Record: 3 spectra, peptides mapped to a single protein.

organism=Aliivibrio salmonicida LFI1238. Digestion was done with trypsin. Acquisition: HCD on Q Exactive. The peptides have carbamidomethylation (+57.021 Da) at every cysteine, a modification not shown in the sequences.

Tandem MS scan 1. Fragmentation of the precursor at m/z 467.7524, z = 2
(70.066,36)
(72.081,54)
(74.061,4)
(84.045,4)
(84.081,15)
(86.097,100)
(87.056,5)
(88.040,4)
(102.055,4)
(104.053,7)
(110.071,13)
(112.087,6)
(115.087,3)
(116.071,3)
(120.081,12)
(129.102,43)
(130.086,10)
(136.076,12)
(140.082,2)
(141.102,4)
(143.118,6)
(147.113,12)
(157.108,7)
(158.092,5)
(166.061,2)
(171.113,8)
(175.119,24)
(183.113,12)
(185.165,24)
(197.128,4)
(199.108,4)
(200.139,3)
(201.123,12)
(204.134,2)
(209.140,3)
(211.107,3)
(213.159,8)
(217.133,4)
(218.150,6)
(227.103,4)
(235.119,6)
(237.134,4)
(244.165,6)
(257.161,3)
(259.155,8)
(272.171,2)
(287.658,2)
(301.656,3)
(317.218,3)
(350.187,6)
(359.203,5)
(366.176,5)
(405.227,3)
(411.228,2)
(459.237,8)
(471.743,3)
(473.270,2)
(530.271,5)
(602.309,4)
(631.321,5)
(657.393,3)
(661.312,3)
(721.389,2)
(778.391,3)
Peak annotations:
- 175.119: y1
- 405.227: y3
- 631.321: y5
- 778.391: y6
- 530.271: b4
- 661.312: b5
- 157.108: y1-H2O
- 158.092: y1-NH3
- 257.161: y2-NH3
- 459.237: p-NH3^2+
- 70.066: imm P
- 72.081: imm V
- 84.045: imm E-H2O
- 102.055: imm E
- 104.053: imm M
- 112.087: imm R-NH3
- 120.081: imm F
ID: RFPEMVR, secure

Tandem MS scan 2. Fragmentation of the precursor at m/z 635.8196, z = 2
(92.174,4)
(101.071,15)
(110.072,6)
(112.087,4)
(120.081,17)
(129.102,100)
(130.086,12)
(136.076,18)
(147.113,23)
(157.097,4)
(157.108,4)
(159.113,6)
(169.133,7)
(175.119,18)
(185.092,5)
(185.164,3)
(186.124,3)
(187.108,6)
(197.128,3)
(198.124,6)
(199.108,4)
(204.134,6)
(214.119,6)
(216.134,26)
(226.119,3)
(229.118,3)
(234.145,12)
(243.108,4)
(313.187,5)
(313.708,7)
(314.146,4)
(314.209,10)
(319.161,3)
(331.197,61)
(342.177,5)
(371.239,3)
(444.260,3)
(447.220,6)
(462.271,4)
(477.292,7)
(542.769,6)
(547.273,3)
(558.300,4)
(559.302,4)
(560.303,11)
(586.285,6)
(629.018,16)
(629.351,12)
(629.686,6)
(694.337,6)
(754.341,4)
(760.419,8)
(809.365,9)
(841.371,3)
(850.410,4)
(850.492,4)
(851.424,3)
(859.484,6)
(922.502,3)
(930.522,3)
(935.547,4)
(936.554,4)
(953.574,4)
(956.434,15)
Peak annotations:
- 147.113: y1
- 234.145: y2
- 331.197: y3
- 547.273: y5
- 694.337: y6
- 809.365: y7
- 956.434: y8
- 542.769: y9^2+
- 586.285: y10^2+
- 187.108: b2
- 462.271: b4
- 129.102: y1-H2O
- 130.086: y1-NH3
- 216.134: y2-H2O
- 313.187: y3-H2O
- 444.260: b4-H2O
- 159.113: a2
- 120.081: imm F
ID: VSKFDFTDPSK, secure
Likely also present: VNQAVTVIGADGK/2 at m/z 636.35, with y2 204.134, b2 214.119, y3 319.161, b3 342.177, y5 447.220, y6 560.303, y8 760.419, y9 859.484, y10 930.522

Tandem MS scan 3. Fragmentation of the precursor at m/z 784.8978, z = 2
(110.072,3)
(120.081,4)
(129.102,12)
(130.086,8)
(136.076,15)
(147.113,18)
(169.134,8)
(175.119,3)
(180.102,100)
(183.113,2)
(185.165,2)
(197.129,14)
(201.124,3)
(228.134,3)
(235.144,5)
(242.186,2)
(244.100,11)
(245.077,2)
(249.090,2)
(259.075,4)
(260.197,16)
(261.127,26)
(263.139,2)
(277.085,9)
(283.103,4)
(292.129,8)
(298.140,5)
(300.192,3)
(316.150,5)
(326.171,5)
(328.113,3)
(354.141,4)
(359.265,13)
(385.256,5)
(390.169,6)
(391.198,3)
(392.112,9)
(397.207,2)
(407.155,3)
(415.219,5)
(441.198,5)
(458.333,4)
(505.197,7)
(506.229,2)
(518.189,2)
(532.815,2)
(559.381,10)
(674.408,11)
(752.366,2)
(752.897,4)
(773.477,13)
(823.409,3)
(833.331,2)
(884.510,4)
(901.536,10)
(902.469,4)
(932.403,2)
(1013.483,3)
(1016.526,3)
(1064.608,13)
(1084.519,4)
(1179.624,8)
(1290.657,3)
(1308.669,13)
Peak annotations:
- 147.113: y1
- 260.197: y2
- 359.265: y3
- 458.333: y4
- 559.381: y5
- 674.408: y6
- 773.477: y7
- 901.536: y8
- 1064.608: y9
- 1179.624: y10
- 1308.669: y11
- 261.127: b2
- 390.169: b3
- 505.197: b4
- 129.102: y1-H2O
- 130.086: y1-NH3
- 242.186: y2-H2O
- 884.510: y8-NH3
- 1290.657: y11-H2O
- 197.129: b2-CH4SO
- 326.171: b3-CH4SO
- 441.198: b4-CH4SO
- 752.897: p-CH4SO^2+
- 183.113: TV-H2O internal
- 201.124: TV internal
- 228.134: QV internal
- 245.077: ED internal
- 249.090: M[+15.9949]E-CO internal
- 259.075: M[+15.9949]E-H2O internal
- 277.085: M[+15.9949]E internal
- 292.129: YQ internal
- 298.140: VDT-H2O internal
- 300.192: TVV internal
- 316.150: VDT internal
- 391.198: YQV internal
- 392.112: M[+15.9949]ED internal
- 407.155: DYQ internal
- 415.219: VDTV internal
- 136.076: imm Y
ID: LM[+15.9949]EDYQVDTVVIK, secure

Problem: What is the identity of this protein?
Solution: DUF3010 domain-containing protein (VSAL_II0589, B6ERL0).

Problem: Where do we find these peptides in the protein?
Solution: VSKFDFTDPSK (32-42), LMEDYQVDTVVIK (56-68), RFPEMVR (111-117).

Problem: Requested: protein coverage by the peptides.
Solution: Coverage = 31/140 residues = 22%.